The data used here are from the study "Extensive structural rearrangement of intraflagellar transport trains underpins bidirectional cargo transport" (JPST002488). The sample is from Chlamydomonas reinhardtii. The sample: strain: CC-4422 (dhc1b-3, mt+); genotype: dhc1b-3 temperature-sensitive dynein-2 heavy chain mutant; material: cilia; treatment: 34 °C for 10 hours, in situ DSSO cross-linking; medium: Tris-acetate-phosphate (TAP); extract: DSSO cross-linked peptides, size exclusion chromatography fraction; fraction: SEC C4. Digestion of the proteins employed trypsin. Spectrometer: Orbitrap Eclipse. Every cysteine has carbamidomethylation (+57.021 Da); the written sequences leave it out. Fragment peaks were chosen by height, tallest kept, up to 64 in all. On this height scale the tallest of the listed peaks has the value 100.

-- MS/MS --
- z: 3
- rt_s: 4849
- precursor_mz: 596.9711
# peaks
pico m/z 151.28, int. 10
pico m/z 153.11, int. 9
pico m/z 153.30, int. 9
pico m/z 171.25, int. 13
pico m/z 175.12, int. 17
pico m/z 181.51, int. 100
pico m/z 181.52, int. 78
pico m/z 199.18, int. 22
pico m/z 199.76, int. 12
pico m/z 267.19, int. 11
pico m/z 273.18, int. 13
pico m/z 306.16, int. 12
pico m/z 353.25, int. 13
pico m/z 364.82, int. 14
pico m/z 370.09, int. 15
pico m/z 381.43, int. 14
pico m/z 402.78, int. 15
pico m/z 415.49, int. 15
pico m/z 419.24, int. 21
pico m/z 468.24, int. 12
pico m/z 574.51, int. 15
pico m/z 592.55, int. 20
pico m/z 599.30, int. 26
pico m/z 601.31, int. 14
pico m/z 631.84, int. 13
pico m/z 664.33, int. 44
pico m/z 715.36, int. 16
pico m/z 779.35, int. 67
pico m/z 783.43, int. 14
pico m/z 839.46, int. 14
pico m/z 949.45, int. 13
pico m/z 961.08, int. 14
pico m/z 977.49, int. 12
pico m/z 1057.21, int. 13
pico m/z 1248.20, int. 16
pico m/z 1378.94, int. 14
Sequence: LLENEIANLDNMIMR (confidence 0.99)
PTMs: none
Elemental formula: C75H129N21O25S2
Monoisotopic mass: 1787.8910 Da
Matched intensity: 30%
Protein's organism: Chlamydomonas reinhardtii
Precursor neutral mass: 1787.891 Da
Order not fixed by the main ion series: L1-E5, I6-A7, N8-L9, N11-M12
Fragment assignments:
175.12  y1
199.18  a2
306.16  y2
419.24  y3
599.30  b5
664.33  y5
779.35  y6
783.43  b7